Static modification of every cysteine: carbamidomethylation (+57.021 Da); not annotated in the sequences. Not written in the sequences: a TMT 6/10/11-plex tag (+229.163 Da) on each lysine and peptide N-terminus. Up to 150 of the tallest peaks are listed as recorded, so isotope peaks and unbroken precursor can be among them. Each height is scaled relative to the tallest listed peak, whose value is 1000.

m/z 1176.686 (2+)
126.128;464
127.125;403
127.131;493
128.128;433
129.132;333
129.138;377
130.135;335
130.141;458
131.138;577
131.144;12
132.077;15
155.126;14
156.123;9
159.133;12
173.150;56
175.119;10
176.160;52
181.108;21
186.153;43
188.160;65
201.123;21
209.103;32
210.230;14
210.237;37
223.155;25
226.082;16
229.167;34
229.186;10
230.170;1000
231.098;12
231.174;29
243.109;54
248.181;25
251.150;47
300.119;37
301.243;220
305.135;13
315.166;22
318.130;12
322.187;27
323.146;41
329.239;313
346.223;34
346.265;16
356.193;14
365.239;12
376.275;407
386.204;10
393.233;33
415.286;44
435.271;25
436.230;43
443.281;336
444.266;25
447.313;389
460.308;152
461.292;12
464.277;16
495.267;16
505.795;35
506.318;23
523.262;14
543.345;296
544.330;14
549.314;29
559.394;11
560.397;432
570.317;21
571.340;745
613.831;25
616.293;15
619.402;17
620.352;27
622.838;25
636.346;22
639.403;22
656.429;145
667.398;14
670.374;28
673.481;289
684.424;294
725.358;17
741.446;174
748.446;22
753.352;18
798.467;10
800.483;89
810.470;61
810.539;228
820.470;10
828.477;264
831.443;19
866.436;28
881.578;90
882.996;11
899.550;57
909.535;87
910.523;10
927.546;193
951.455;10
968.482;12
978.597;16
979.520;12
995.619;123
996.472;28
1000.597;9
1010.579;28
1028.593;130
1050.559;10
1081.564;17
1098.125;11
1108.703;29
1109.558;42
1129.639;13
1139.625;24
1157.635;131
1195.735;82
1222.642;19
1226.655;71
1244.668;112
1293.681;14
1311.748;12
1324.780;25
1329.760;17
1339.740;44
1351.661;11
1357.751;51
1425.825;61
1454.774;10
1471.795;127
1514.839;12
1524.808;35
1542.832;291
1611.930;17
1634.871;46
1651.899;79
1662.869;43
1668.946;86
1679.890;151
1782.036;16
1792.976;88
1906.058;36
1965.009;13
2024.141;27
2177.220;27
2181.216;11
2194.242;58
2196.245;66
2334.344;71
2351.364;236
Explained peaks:
| m/z | ion |
|---|---|
| 126.128 | reporter ion |
| 127.125 | reporter ion |
| 127.131 | reporter ion |
| 128.128 | reporter ion |
| 129.132 | reporter ion |
| 129.138 | reporter ion |
| 130.135 | reporter ion |
| 130.141 | reporter ion |
| 131.138 | reporter ion |
| 131.144 | reporter ion |
| 181.108 | int(AH-CO) |
| 201.123 | int(VT) |
| 209.103 | int(AH) |
| 223.155 | int(HL-CO) |
| 230.170 | cleaved tag |
| 231.098 | int(TE) |
| 231.174 | cleaved tag isotope |
| 243.109 | int(NQ) |
| 251.150 | int(HL) |
| 300.119 | int(TES-H2O) |
| 301.243 | a1 |
| 315.166 | int(SIN) |
| 318.130 | int(TES) |
| 322.187 | int(AHL) |
| 323.146 | int(NAH) |
| 329.239 | b1 |
| 356.193 | int(NQI) |
| 376.275 | y1 |
| 386.204 | int(QIGS) |
| 415.286 | a2 |
| 435.271 | int(AHLL) |
| 436.230 | int(INAH) |
| 443.281 | b2 |
| 447.313 | y2 |
| 543.345 | a3 |
| 560.397 | y3 |
| 571.340 | b3 |
| 656.429 | a4 |
| 667.398 | b4-NH3 |
| 673.481 | y4 |
| 684.424 | b4 |
| 741.446 | b5 |
| 800.483 | a6 |
| 810.470 | b6-H2O |
| 810.539 | y5 |
| 828.477 | b6 |
| 831.443 | b14-H2O 2+ |
| 881.578 | y6 |
| 899.550 | a7 |
| 909.535 | b7-H2O |
| 910.523 | b7-NH3 |
| 927.546 | b7 |
| 978.597 | y7-NH3 |
| 995.619 | y7 |
| 1000.597 | a8 |
| 1010.579 | b8-H2O |
| 1028.593 | b8 |
| 1108.703 | y8 |
| 1129.639 | a9 |
| 1139.625 | b9-H2O |
| 1157.635 | b9 |
| 1195.735 | y9 |
| 1226.655 | b10-H2O |
| 1244.668 | b10 |
| 1324.780 | y10 |
| 1329.760 | a11 |
| 1339.740 | b11-H2O |
| 1357.751 | b11 |
| 1425.825 | y11 |
| 1454.774 | b12-NH3 |
| 1471.795 | b12 |
| 1514.839 | a13 |
| 1524.808 | b13-H2O |
| 1542.832 | b13 |
| 1611.930 | y13 |
| 1651.899 | a14 |
| 1662.869 | b14-NH3 |
| 1668.946 | y14 |
| 1679.890 | b14 |
| 1782.036 | y15 |
| 1792.976 | b15 |
| 1906.058 | b16 |
| 2024.141 | y17 |
Top hit: VNQIGSVTESINAHLLAK - 0.99
Modified residues: only the fixed ones | Share of listed intensity explained: 87% | Cleavages seen: 17 of 17 | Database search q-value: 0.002 | Neutral mass: 2351.357 Da | Order not fixed by the main ion series: none

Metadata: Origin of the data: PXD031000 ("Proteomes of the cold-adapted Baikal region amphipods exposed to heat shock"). Conditions of this sample: organism: Eulimnogammarus cyaneus; material: whole body; mixed conditions: heat shock (24.6 °C, 24 h), control 6 °C before and after exposition, pooled reference. The digest was prepared with trypsin. Data were collected on Q Exactive. The peak lists were processed by MaxQuant, which moves fragments of known charge to their 1+ m/z.